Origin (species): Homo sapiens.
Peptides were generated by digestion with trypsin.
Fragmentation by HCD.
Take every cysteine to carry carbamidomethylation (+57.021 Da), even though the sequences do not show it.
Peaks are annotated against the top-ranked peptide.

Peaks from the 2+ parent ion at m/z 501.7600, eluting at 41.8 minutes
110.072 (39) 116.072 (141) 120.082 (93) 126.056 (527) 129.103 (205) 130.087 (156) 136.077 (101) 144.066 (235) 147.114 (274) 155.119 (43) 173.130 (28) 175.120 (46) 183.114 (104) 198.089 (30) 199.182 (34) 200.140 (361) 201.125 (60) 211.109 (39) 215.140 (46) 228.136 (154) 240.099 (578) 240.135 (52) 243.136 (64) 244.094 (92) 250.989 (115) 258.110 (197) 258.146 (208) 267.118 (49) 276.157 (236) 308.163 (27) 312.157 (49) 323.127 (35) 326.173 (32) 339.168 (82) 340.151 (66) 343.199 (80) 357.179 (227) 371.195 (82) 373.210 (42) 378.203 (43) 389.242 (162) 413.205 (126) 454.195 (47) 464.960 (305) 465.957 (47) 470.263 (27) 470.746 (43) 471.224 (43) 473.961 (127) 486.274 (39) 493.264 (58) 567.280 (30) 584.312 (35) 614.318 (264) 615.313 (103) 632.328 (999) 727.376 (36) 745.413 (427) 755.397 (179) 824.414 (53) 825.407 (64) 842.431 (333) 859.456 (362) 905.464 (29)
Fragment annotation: 147.114 [y1 +K], 276.157 [y2 +E], 389.242 [y3 +L], 632.328 [y5 +EN], 745.413 [y6 +L], 373.210 [y6++], 859.456 [y7 +N], 144.066 [b1 +[Acetyl]-T], 258.110 [b2 +N], 371.195 [b3 +L], 129.103 [y1-H2O], 130.087 [y1-NH3], 258.146 [y2-H2O], 614.318 [y5-H2O], 842.431 [y7-NH3], 240.099 [b2-H2O], 116.072 [a1], 343.199 [a3], 200.140 [internal-NL-CO], 215.140 [internal-LE-CO], 228.136 [internal-NL], 243.136 [internal-LE], 244.094 [internal-EN], 339.168 [internal-NLE-H2O], 357.179 [internal-NLE], 470.263 [internal-LENL], 471.224 [internal-NLEN]
Hits:
- [Acetyl]-TNLENLEK, probability 99%
Molecular formula: C42H71N11O17 | Backbone bonds with an ion: 6 of 7 | From protein: V-type proton ATPase subunit C 2 (ATP6V1C2, Q8NEY4) | Position in protein: 147-154 | Species: Homo sapiens | Observed mass: 1001.505 Da | Order not shown by the fragments: E4-N5